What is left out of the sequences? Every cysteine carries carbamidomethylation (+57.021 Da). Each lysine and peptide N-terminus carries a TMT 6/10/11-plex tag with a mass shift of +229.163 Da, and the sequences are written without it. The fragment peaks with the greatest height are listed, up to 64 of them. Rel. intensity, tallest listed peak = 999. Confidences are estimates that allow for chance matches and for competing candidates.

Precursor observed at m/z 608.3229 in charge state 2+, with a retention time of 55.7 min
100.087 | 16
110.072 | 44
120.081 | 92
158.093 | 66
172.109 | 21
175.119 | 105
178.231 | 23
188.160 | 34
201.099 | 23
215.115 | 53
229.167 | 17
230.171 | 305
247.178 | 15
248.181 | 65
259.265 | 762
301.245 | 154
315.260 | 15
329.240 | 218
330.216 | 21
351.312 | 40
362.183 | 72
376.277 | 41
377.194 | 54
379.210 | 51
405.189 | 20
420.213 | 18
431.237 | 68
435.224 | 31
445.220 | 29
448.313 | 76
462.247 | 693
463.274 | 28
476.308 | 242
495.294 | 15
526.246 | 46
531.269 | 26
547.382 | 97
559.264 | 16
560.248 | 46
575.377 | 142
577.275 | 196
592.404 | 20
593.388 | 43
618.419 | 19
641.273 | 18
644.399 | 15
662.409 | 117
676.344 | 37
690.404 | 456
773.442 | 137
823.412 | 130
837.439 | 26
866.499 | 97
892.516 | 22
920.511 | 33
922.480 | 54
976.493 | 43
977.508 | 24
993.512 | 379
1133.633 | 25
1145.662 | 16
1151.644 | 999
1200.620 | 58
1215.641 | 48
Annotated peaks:
- y1 +R, 175.119
- y3 +FG, 379.210
- y4 +M[+15.9949], 526.246
- y5 +N[+0.9840], 641.273
- b1 +V, 329.240
- b2 +F, 476.308
- b3 +V, 575.377
- b4 +N[+0.9840], 690.404
- b5 +M[+15.9949], 837.439
- y1-NH3, 158.093
- y2-NH3, 215.115
- y3-NH3, 362.183
- y4-CH4SO, 462.247
- y5-CH4SO, 577.275
- y6-CH4SO, 676.344
- y7-CH4SO, 823.412
- b5-CH4SO, 773.442
- b6-CH4SO, 920.511
- a1, 301.245
- a2, 448.313
- a3, 547.382
- a4, 662.409
- parent, 1215.641
- imm. F, 120.081
- whole tag, 230.171
Ranked matches:
* VFVN[+0.9840]M[+15.9949]FGR | 99%
Modifications: deamidation on N4 and oxidation on M5; Molecular formula: C53[13C]4H87N12[15N]O14S; Monoisotopic mass: 1214.6321 Da; Error: -0.7 ppm; Intensity explained: 52%; Cleavages seen: 6 of 7; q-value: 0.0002; Protein: Transcription termination/antitermination protein NusG (nusG, Q06795); Protein positions: 156-163; Organism: Bacillus subtilis; Precursor neutral mass: 1214.631 Da

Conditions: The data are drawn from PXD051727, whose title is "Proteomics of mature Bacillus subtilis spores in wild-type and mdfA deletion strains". Species: Bacillus subtilis PY79. The sample: strain: PY79; material: mature spores; extract: high pH reversed-phase peptide fraction; fraction: 5. The sample was digested using trypsin. The spectra were recorded on Orbitrap Fusion.